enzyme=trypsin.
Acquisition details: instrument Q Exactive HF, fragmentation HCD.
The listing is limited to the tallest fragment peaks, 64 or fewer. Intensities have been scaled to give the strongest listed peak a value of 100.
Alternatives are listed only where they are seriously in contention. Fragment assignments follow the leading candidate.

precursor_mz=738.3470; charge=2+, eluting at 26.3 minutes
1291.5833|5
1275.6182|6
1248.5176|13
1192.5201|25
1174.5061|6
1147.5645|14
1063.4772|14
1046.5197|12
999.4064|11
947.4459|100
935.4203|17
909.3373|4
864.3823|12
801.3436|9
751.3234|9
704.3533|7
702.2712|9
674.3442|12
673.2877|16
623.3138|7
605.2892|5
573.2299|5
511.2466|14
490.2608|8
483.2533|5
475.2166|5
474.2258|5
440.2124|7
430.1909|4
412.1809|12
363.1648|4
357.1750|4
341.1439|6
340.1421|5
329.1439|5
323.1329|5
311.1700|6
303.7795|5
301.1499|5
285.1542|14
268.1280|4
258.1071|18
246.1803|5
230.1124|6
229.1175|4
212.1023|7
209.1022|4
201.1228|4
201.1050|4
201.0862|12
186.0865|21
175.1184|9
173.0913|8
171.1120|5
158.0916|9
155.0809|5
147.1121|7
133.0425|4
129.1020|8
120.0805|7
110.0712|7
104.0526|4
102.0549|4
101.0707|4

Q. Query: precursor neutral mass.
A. Neutral mass = 2 × (m/z − 1.00728) = 1474.679 Da.

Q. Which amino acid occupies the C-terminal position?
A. Lysine (K).

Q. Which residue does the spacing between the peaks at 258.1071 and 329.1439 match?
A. The gap comes to 71.0368. The residue that fits is alanine (A), residue mass 71.0371.

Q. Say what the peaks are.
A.
102.0549,imm. E
129.1020,y1-H2O+
133.0425,imm. C(cam)
147.1121,y1+
173.0913,a2+
201.0862,b2+
230.1124,a3+
246.1803,y2+
258.1071,b3+
301.1499,a4+
329.1439,b4+
412.1809,b5-H2O+
430.1909,b5+
474.2258,y8++
511.2466,b6-H2O+
573.2299,int. PVC[Carbamidomethyl]SE
702.2712,int. PVC[Carbamidomethyl]SEE
751.3234,y6+
947.4459,y8+
1046.5197,y9+
1147.5645,y10+
1275.6182,y12+

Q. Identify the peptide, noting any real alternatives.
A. AEGATVPVC[Carbamidomethyl]SEEVK
Probability correct: 0.90

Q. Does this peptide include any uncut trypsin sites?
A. The peptide contains none.

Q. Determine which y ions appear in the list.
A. y1, y2, y6, y8, y9, y10 and y12.

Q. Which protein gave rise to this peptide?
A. Glycine amidinotransferase (LOC116304210, A0A6P8IS16, Actinia tenebrosa), residues 78 to 91.